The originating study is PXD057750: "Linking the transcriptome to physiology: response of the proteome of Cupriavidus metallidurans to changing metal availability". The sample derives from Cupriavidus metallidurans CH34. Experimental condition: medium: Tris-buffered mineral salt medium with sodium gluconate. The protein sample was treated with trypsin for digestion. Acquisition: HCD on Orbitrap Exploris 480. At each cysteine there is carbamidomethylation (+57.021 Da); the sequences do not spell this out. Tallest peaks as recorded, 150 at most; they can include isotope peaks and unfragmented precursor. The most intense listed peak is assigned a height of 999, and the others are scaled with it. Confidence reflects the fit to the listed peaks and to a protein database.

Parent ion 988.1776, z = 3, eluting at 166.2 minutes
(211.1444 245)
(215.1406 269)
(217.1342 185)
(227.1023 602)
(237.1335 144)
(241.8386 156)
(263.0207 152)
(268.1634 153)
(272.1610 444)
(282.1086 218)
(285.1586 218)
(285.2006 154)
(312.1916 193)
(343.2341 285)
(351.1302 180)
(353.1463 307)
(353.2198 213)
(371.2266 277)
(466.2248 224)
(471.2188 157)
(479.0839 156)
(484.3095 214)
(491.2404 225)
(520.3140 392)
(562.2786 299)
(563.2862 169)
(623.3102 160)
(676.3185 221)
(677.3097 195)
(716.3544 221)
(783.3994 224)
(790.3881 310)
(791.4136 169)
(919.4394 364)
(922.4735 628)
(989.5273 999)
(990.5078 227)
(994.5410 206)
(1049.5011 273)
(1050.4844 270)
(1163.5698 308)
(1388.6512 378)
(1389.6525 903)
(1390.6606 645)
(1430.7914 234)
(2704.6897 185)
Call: TLGVIFPAALTFNTGAPEIMEINAGVCR - fairly high
Calculated monoisotopic mass: 2961.5092 Da | Mass error: +0.6 ppm | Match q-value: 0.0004 | Organism: Cupriavidus metallidurans | Order not shown by the fragments: T1-L2, F6-A16, P17-I19, M20-I22, G25-R28
Peak annotations: 215.14 (b2); 272.16 (b3); 343.23 (a4); 353.22 (b4-H2O); 371.23 (b4); 484.31 (b5); 491.24 (y4); 562.28 (y5); 563.29 (y5 13C); 676.32 (y6); 1049.50 (y9); 1388.65 (y12)